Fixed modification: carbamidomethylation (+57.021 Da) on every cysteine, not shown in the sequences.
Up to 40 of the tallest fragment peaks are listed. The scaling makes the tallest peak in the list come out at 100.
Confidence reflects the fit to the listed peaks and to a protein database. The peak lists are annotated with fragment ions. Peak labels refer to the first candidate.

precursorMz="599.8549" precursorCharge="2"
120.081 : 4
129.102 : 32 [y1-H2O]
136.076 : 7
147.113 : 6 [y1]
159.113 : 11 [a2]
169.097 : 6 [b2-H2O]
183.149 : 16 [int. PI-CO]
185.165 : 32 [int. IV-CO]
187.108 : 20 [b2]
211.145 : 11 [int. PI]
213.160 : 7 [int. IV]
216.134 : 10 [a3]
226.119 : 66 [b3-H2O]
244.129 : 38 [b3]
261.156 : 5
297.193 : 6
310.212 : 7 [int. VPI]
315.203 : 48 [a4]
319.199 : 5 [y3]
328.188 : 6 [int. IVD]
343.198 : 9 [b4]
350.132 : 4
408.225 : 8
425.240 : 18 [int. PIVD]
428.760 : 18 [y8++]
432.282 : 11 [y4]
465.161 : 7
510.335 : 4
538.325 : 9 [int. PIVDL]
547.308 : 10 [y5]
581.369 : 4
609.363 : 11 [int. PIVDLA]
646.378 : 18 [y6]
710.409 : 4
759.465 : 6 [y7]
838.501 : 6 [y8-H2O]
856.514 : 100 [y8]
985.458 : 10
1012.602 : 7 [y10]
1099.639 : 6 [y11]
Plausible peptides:
1) VSGVPIVDLATK (confidence 99%)
Elemental formula: C54H95N13O17
Error: -1.4 ppm
Explained intensity: 90%
Bonds covered: 10 of 11
Neutral mass: 1197.695 Da
Order taken from the database: A10-T11

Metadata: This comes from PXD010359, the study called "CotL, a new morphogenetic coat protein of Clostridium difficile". The sample was sourced from Clostridioides difficile 630. Spore protein pellets in 8 M urea/100 mM NH4HCO3, sonicated, reduced (TCEP), alkylated (iodoacetamide), digested with Lys-C then trypsin, C18 desalted; nLC-1000 coupled to Q Exactive HF, DDA. Conditions of this sample: strain: 630; material: spores; extract: total spore proteins, urea 8 M. Peptides were produced with trypsin as the protease. Spectra were acquired by HCD fragmentation; the instrument was Q Exactive HF.